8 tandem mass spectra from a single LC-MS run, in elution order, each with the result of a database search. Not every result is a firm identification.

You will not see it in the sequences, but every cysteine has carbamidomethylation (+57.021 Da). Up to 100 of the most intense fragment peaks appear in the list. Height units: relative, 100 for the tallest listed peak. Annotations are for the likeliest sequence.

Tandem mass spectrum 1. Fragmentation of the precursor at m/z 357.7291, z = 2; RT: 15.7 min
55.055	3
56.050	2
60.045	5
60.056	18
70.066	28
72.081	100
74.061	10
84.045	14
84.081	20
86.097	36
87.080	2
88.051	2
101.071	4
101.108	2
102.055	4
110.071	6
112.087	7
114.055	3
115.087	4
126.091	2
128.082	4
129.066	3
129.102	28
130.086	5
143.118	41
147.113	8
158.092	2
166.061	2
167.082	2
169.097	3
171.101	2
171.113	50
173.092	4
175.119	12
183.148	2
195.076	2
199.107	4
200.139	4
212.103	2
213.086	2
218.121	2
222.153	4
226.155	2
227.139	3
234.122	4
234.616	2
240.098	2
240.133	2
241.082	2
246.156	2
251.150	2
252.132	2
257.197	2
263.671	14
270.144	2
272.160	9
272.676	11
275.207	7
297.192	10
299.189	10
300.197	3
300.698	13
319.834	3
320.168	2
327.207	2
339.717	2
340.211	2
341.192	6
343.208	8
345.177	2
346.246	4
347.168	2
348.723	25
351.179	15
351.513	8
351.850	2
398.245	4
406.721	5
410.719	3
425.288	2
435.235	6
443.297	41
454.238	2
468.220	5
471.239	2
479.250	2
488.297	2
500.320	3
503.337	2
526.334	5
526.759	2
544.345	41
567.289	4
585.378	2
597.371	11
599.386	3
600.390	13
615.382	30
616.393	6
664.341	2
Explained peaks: 147.113 (y1); 275.207 (y2); 346.246 (y3); 443.297 (y4); 222.153 (y4^2+); 544.345 (y5); 272.676 (y5^2+); 615.382 (y6); 171.113 (b2); 272.160 (b3); 129.102 (y1-18); 130.086 (y1-17); 257.197 (y2-18); 425.288 (y4-18); 526.334 (y5-18); 263.671 (y5-18^2+); 597.371 (y6-18); 299.189 (y6-18^2+); 143.118 (a2); 348.723 (precursor-18^2+); 169.097 (int(PA)); 173.092 (int(AT)); 199.107 (int(TP)); 200.139 (int(AK)); 252.132 (int(ATP-18)); 270.144 (int(ATP)); 297.192 (int(PAK)); 70.066 (imm. P); 72.081 (imm. V); 74.061 (imm. T); 84.081 (imm. K-17); 101.108 (imm. K)
Proposed sequence: VATPAKK
Confidence: 0.99
Formula: C32H59N9O9
Calculated mass: 713.4436 Da
Mass error: +0.1 ppm
Backbone bonds with an ion: 6 of 6

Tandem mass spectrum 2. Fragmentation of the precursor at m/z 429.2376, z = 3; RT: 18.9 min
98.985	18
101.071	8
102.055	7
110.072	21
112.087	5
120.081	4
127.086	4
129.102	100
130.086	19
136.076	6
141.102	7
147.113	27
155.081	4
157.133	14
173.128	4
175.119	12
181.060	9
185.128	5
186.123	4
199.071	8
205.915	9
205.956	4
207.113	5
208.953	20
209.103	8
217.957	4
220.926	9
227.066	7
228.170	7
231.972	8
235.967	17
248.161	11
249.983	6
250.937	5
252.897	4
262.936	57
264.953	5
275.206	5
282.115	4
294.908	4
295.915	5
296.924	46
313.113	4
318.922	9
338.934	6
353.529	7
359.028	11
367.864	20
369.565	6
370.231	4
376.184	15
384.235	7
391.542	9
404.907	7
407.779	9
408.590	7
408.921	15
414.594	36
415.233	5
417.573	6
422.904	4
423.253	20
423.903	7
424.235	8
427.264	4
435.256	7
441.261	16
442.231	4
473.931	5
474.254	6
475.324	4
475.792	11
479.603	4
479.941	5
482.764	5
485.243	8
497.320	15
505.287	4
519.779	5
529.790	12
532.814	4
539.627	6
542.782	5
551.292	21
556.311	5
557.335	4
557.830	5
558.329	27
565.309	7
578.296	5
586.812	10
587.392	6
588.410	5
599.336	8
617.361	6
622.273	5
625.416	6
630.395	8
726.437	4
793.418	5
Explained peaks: 147.113 (y1); 248.161 (y2); 474.254 (y4); 793.418 (y6); 482.764 (y7^2+); 551.292 (y8^2+); 367.864 (y8^3+); 586.812 (y9^2+); 391.542 (y9^3+); 185.128 (b2); 519.779 (b8^2+); 129.102 (y1-18); 130.086 (y1-17); 542.782 (y8-17^2+); 578.296 (y9-17^2+); 157.133 (a2); 102.055 (imm. E); 110.072 (imm. H); 112.087 (imm. R-17); 136.076 (imm. Y)
Proposed sequence: LAHK(+43.01)YRPETK
Confidence: 0.90
Formula: C57H92N18O16
Calculated mass: 1284.6939 Da
Mass error: -2.3 ppm
Backbone bonds with an ion: 7 of 9

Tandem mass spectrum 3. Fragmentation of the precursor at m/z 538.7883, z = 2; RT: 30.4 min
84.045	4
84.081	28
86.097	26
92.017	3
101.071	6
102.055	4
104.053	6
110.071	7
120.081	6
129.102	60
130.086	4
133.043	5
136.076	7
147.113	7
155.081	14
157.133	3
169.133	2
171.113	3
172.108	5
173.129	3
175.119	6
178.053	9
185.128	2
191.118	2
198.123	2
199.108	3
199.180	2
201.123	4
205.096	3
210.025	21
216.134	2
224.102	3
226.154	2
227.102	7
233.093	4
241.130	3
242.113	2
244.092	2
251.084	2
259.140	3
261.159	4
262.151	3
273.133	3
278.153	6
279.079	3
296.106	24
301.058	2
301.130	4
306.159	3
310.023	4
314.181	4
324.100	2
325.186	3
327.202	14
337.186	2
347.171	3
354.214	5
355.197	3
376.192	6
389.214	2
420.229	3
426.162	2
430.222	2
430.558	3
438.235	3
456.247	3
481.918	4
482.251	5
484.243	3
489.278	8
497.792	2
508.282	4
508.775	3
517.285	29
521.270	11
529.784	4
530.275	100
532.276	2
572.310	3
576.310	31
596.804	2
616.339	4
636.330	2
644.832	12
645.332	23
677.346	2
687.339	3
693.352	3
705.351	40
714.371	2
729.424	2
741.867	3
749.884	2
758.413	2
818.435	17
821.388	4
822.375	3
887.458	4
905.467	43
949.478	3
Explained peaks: 175.119 (y1); 262.151 (y2); 376.192 (y3); 489.278 (y4); 576.310 (y5); 705.351 (y6); 818.435 (y7); 905.467 (y8); 172.108 (b1); 259.140 (b2); 687.339 (y6-18); 887.458 (y8-18); 241.130 (b2-18); 242.113 (b2-17); 354.214 (b3-18); 355.197 (b3-17); 484.243 (b4-17); 529.784 (precursor-18^2+); 530.275 (precursor-17^2+); 173.129 (int(SL-28)); 201.123 (int(SL)); 84.045 (imm. E-18); 84.081 (imm. K-17); 86.097 (imm. L/I); 102.055 (imm. E)
Proposed sequence: (+43.01)-KSLESINSR
Confidence: 0.70
Next best: K(+43.01)SLESINSR [0.15]
Localization is not certain.

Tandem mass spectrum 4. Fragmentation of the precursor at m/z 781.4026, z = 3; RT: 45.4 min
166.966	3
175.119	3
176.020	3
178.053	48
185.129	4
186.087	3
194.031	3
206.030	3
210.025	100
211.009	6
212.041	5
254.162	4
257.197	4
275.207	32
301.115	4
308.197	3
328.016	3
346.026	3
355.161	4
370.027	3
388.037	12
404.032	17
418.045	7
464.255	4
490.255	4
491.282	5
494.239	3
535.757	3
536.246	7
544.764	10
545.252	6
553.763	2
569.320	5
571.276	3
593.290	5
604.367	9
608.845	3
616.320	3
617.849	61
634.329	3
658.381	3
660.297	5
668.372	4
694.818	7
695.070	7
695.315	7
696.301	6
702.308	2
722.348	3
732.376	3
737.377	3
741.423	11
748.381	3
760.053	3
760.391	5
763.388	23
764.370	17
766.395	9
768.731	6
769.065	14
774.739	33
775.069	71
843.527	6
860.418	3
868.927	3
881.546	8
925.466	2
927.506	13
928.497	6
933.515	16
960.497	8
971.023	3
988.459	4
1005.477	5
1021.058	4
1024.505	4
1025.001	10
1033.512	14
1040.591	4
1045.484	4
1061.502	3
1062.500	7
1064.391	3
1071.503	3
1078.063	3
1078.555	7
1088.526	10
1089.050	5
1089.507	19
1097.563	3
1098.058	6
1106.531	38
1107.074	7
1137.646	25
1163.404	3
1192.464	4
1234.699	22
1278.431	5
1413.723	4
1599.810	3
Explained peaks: 275.207 (y2); 491.282 (y4); 604.367 (y5); 741.423 (y6); 927.506 (y7); 464.255 (y7^2+); 1040.591 (y8); 1137.646 (y9); 569.320 (y9^2+); 1234.699 (y10); 617.849 (y10^2+); 668.372 (y11^2+); 971.023 (y16^2+); 1078.063 (y18^2+); 186.087 (b2); 301.115 (b3); 1005.477 (b9); 1106.531 (b10); 553.763 (b10^2+); 1413.723 (b13); 1599.810 (b14); 868.927 (b15^2+); 925.466 (b16^2+); 1033.512 (b18^2+); 1097.563 (b19^2+); 257.197 (y2-18); 608.845 (y10-18^2+); 1098.058 (y19-17^2+); 702.308 (b6-17); 988.459 (b9-17); 494.239 (b9-18^2+); 1088.526 (b10-18); 1089.507 (b10-17); 544.764 (b10-18^2+); 545.252 (b10-17^2+); 593.290 (b11-18^2+); 860.418 (b15-17^2+); 1024.505 (b18-18^2+); 1025.001 (b18-17^2+); 1089.050 (b19-17^2+); 774.739 (precursor-18^3+); 775.069 (precursor-17^3+); 308.197 (int(PPI)); 1078.555 (y18^2+ iso1)
Proposed sequence: QGDVYRQGTTPPIWHLTDKK isolated at M+2
Confidence: 0.90
Formula: C105H162N30O31
Calculated mass: 2339.2022 Da
Backbone bonds with an ion: 13 of 19

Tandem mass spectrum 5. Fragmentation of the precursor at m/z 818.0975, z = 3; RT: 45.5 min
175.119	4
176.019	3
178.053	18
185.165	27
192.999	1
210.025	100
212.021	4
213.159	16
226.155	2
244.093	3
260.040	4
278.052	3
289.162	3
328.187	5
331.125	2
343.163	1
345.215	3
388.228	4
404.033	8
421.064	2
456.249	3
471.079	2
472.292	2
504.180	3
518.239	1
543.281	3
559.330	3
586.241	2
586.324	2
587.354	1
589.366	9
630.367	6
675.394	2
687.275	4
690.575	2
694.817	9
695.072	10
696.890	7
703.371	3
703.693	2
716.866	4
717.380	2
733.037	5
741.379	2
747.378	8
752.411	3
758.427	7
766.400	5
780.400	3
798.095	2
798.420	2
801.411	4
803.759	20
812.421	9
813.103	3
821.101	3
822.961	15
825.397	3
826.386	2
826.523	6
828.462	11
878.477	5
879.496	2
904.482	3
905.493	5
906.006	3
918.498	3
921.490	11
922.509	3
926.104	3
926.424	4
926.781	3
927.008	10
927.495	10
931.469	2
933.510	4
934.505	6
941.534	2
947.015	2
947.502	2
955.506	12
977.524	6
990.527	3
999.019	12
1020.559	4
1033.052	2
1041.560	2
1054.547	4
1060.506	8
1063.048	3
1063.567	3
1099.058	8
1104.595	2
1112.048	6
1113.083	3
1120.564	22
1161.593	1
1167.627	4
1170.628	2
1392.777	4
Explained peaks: 175.119 (y1); 289.162 (y3); 388.228 (y4); 559.330 (y5); 630.367 (y6); 758.427 (y7); 921.490 (y8); 1020.559 (y9); 1167.627 (y10); 1392.777 (y12); 696.890 (y12^2+); 878.477 (y15^2+); 955.506 (y17^2+); 999.019 (y18^2+); 1063.048 (y19^2+); 1120.564 (y20^2+); 747.378 (y20^3+); 780.400 (y21^3+); 213.159 (b2); 328.187 (b3); 456.249 (b4); 543.281 (b5); 931.469 (b9); 1060.506 (b10); 716.866 (b13^2+); 766.400 (b14^2+); 752.411 (y13-18^2+); 1054.547 (y19-17^2+); 1112.048 (y20-17^2+); 1161.593 (y21-17^2+); 185.165 (a2); 812.421 (precursor-17^3+); 331.125 (int(DQS)); 343.163 (int(VDQ)); 472.292 (int(PKFV))
Proposed sequence: LVDQSGPPHEPKFVYQAK(+43.01)VGGR
Confidence: 0.90
Formula: C110H170N32O32
Calculated mass: 2451.2659 Da
Mass error: +1.9 ppm
Backbone bonds with an ion: 17 of 21

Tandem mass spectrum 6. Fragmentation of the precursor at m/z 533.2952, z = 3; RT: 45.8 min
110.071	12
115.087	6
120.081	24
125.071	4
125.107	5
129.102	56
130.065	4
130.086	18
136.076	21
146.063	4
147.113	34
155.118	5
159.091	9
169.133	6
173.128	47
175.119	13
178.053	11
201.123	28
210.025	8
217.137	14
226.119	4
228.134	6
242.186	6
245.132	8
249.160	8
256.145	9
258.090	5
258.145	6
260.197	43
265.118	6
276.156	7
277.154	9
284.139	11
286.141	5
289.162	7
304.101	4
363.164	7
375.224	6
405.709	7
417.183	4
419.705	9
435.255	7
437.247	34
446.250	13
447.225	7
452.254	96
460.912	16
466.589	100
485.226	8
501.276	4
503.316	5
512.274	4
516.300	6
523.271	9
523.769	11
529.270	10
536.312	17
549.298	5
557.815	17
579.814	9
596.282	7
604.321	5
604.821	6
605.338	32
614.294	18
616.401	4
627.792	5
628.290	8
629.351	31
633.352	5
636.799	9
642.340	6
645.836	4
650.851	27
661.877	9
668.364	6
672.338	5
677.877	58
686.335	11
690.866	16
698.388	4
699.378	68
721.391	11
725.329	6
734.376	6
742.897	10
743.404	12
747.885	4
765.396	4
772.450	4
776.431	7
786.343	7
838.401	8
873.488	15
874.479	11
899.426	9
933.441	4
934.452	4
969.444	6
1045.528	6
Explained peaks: 147.113 (y1); 276.156 (y2); 375.224 (y3); 633.352 (y5); 501.276 (y8^2+); 557.815 (y9^2+); 650.851 (y10^2+); 699.378 (y11^2+); 466.589 (y11^3+); 742.897 (y12^2+); 201.123 (b2); 129.102 (y1-18); 130.086 (y1-17); 258.145 (y2-18); 549.298 (y9-17^2+); 642.340 (y10-17^2+); 690.866 (y11-17^2+); 734.376 (y12-17^2+); 173.128 (a2); 159.091 (imm. W); 743.404 (y12^2+ iso1)
Proposed sequence: LSPWIRPDSK(+43.01)VEK
Confidence: 0.75
Next best: other [0.25]

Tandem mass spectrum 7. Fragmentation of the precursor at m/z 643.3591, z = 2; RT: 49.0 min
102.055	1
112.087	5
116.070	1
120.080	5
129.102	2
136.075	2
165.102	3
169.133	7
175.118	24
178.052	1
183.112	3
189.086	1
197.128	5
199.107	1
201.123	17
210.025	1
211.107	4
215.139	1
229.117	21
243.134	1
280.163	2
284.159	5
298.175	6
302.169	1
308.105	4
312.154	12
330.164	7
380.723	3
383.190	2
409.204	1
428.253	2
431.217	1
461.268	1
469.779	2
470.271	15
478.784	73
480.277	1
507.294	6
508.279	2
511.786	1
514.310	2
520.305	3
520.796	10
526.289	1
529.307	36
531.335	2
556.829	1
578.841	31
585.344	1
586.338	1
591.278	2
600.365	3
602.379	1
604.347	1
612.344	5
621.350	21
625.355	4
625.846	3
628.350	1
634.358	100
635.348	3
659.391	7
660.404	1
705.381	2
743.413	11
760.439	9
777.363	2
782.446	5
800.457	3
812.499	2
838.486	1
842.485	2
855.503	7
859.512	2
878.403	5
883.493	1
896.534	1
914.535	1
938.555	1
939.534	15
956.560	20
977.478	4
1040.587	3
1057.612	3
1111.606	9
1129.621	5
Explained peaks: 175.118 (y1); 531.335 (y4); 659.391 (y6); 760.439 (y7); 380.723 (y7^2+); 859.512 (y8); 956.560 (y9); 478.784 (y9^2+); 1057.612 (y10); 529.307 (y10^2+); 578.841 (y11^2+); 229.117 (b2); 330.164 (b3); 526.289 (b5); 1111.606 (b11); 514.310 (y4-17); 585.344 (y5-17); 743.413 (y7-17); 842.485 (y8-17); 938.555 (y9-18); 939.534 (y9-17); 469.779 (y9-18^2+); 470.271 (y9-17^2+); 1040.587 (y10-17); 520.305 (y10-18^2+); 520.796 (y10-17^2+); 211.107 (b2-18); 312.154 (b3-18); 409.204 (b4-18); 508.279 (b5-18); 102.055 (a1); 201.123 (a2); 302.169 (a3); 634.358 (precursor-18^2+); 169.133 (int(PV-28)); 197.128 (int(PV)); 199.107 (int(TP)); 280.163 (int(VTP-18)); 298.175 (int(VTP)); 112.087 (imm. R-17)
Proposed sequence: EVTPVTGASLRR
Confidence: 0.90
Formula: C54H96N18O18
Calculated mass: 1284.7150 Da
Mass error: -8.8 ppm
Backbone bonds with an ion: 8 of 11

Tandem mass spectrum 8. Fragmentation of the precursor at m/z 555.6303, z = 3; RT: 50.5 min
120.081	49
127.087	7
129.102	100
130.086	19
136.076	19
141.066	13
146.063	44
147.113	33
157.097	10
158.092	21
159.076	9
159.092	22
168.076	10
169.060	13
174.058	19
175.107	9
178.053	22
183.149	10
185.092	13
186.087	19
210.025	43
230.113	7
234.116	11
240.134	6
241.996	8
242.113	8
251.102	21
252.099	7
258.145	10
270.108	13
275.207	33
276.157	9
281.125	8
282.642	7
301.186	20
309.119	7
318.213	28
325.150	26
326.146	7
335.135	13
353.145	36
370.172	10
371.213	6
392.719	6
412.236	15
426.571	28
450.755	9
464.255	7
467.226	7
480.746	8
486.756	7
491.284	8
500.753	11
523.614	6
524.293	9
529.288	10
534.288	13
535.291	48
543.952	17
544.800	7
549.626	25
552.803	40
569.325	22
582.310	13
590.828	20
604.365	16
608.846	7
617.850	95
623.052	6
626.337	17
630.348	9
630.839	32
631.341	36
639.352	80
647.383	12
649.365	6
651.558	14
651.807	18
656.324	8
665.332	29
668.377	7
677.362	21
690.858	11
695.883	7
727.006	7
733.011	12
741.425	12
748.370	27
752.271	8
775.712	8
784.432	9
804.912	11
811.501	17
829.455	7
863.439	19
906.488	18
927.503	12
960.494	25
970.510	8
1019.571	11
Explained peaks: no ion series assigned
Proposed sequence: unassigned

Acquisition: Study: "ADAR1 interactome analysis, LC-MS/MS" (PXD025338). The sample under study is from Homo sapiens. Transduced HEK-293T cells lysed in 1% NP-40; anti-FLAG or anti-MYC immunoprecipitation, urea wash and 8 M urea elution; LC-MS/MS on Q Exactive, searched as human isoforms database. Sample details: strain: HEK-293T; material: cells. Digestion enzyme: trypsin. Fragmentation was carried out by HCD, with Q Exactive as the instrument.